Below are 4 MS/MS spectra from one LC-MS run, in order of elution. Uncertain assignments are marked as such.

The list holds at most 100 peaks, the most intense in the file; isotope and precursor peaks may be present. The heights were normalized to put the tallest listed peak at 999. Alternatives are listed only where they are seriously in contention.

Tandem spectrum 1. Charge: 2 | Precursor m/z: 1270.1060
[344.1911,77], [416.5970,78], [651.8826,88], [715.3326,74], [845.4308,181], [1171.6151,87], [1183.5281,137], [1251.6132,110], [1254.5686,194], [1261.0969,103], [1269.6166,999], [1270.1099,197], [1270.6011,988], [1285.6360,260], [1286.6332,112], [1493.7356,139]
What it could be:
* ASMQLEETGVHAPGASQPSALDQSK (confidence 60%)
* something unlisted (confidence 40%)
Peak annotations: 344.1911: y3-H2O | 845.4308: y8 | 1183.5281: b11 | 1254.5686: b12 | 1261.0969: p-H2O++ | 1285.6360: y13 | 1286.6332: y13 isotope | 1493.7356: y15

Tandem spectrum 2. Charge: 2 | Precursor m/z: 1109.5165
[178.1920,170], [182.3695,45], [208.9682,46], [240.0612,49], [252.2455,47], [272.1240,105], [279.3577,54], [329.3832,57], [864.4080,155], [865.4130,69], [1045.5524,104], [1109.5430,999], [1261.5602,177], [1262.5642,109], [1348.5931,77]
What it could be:
* AEAMLGPSLSPGQDPEGGVDYK (confidence 60%)
* something unlisted (confidence 40%)
Peak annotations: 272.1240: b3 | 864.4080: y8 | 865.4130: y8 isotope | 1261.5602: y12 | 1262.5642: y12 isotope | 1348.5931: y13

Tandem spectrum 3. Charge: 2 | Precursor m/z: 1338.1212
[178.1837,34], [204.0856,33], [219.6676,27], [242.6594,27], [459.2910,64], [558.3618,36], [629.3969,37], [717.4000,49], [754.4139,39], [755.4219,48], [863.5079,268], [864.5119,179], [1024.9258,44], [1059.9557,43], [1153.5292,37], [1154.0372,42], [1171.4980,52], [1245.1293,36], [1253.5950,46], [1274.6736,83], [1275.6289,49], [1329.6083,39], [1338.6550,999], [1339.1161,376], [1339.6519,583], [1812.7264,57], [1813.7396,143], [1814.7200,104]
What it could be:
* AALDC(cam)STSHLDEFYSDPHAVAGALK (confidence 60%)
* something unlisted (confidence 40%)
Peak annotations: 459.2910: y5 | 558.3618: y6 | 629.3969: y7 | 863.5079: y9 | 864.5119: y9 isotope | 1171.4980: b11 | 1329.6083: p-NH3++ | 1812.7264: b16

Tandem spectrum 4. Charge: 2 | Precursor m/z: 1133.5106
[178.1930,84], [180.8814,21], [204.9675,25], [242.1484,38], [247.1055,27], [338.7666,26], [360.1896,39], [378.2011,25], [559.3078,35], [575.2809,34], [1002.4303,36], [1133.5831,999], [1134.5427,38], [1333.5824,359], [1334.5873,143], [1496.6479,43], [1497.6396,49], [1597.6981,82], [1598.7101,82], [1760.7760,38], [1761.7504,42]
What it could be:
* YTLQYTYPYAYYMESGPR (confidence 90%)
Mods: none; Elemental formula: C107H144N22O31S; Monoisotopic mass: 2265.0089 Da; Error: -1.0 ppm; Explained intensity: 42%; Bond coverage: 6 of 17; Protein: E3 ubiquitin-protein ligase ARIH2 (ARIH2, O95376)
Peak annotations: 242.1484: int(LQ) | 247.1055: b2-H2O | 360.1896: b3-H2O | 378.2011: b3 | 1002.4303: y8 | 1333.5824: y11 | 1334.5873: y11 isotope | 1496.6479: y12 | 1497.6396: y12 isotope | 1597.6981: y13 | 1598.7101: y13 isotope | 1760.7760: y14

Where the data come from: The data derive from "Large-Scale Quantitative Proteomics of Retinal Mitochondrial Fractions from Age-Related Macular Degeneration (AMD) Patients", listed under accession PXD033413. Organism: Homo sapiens. RPE pellets freeze/thawed, differential centrifugation to organelle-enriched fraction; surfactant cocktail extraction, precipitation, on-pellet tryptic digestion; nano-LC (65 cm C18, 180 min) Orbitrap Fusion Lumos DDA, HCD, 240k MS1 (IonStar label-free). The sample: material: retinal pigment epithelium, organelle-enriched fraction; clinical group: early AMD (Minnesota Grading System stage 2). Digest: trypsin. Note that the instrument was Orbitrap Fusion Lumos.